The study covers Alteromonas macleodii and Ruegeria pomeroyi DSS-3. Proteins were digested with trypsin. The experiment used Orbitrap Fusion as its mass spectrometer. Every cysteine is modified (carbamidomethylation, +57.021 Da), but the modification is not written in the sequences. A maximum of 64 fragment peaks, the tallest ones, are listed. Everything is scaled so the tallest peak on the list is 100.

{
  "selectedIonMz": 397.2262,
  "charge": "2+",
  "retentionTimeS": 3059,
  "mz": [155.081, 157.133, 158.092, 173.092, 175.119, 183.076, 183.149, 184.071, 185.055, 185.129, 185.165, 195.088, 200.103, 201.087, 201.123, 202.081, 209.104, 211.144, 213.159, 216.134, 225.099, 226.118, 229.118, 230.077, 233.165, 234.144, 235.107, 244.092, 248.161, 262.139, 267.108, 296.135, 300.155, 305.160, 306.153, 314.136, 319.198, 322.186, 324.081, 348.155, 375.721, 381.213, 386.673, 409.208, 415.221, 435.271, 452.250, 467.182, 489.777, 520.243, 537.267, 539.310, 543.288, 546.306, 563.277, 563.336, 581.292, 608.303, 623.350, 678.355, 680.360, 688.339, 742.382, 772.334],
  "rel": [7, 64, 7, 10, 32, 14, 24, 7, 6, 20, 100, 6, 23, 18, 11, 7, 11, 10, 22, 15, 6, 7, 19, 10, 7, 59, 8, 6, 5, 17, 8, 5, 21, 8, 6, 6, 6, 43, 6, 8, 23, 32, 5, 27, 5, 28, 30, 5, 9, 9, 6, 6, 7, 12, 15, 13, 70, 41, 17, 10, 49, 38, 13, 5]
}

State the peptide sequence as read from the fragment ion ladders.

The precursor is at m/z 397.2262, its charge is 2+, and its neutral mass is 792.438 Da.

From a start of water plus a proton (19.018), the y ions read from the C-terminal end:
y2 234.144: +215.126 = a mass that would fit K + S
y3 381.213: +147.069 = F
y4 452.250: +71.037 = A
y5 581.292: +129.042 = E
y6 680.360: +99.068 = V
From: last y ion; to: whole peptide (MH+); difference: 113.09 = L/I

From these steps alone: LVEAF<215.126>. Mass does not tell L from I, so L stands for either.

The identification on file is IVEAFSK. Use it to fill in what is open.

215.126 = SK (calculated 215.127)
The peptide's calculated mass is 792.438 Da.

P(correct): 99%
Peak labels: y2 234.144, y3 381.213, y4 452.250, y5 581.292, y6 680.360, b2 213.159, y2-H2O 216.134, y5-H2O 563.277, a2 185.165, int VEA 300.155, int EAF 348.155